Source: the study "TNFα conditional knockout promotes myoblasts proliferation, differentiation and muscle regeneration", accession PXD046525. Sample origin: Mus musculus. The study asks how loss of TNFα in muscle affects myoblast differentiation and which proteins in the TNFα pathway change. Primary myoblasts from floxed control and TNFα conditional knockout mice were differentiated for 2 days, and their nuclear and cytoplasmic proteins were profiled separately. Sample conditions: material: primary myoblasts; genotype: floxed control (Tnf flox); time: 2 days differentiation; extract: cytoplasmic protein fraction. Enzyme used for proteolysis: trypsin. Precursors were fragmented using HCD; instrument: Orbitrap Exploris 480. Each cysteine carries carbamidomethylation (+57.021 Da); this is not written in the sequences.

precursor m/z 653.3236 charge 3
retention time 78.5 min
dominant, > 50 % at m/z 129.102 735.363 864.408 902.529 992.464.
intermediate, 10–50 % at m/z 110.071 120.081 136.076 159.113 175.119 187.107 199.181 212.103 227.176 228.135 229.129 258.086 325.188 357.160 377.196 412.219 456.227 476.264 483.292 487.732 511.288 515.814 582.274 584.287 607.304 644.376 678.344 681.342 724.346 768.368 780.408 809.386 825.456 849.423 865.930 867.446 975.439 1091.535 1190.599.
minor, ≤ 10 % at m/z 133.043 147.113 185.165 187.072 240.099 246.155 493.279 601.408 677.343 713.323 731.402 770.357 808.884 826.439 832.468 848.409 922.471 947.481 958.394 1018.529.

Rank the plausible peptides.
VSPNLPCVVQEGAMVMAR
Match probability: 90%

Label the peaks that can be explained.
m/z 175.119: y1+
m/z 246.155: y2+
m/z 377.196: y3+
m/z 476.264: y4+
m/z 607.304: y5+
m/z 678.344: y6+
m/z 735.363: y7+
m/z 864.408: y8+
m/z 992.464: y9+
m/z 1091.535: y10+
m/z 1190.599: y11+
m/z 724.346: y13++
m/z 187.107: b2+
m/z 511.288: b5+
m/z 768.368: b7+
m/z 867.446: b8+
m/z 229.129: y2-NH3+
m/z 975.439: y9-NH3+
m/z 487.732: y9-H2O++
m/z 493.279: b5-H2O+
m/z 849.423: b8-H2O+
m/z 159.113: a2+
m/z 483.292: a5+
m/z 187.072: internal EG
m/z 212.103: internal PN
m/z 228.135: internal NL
m/z 325.188: internal PNL
m/z 357.160: internal PCV
m/z 412.219: internal SPNL
m/z 456.227: internal PCVV
m/z 582.274: internal PNLPC
m/z 584.287: internal PCVVQ
m/z 681.342: internal PNLPCV
m/z 133.043: C(cam) immonium

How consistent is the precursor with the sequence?
theoretical_mz=653.3267; error=-4.8 ppm.

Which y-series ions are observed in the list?
y1, y2, y3, y4, y5, y6, y7, y8, y9, y10, y11 and y13.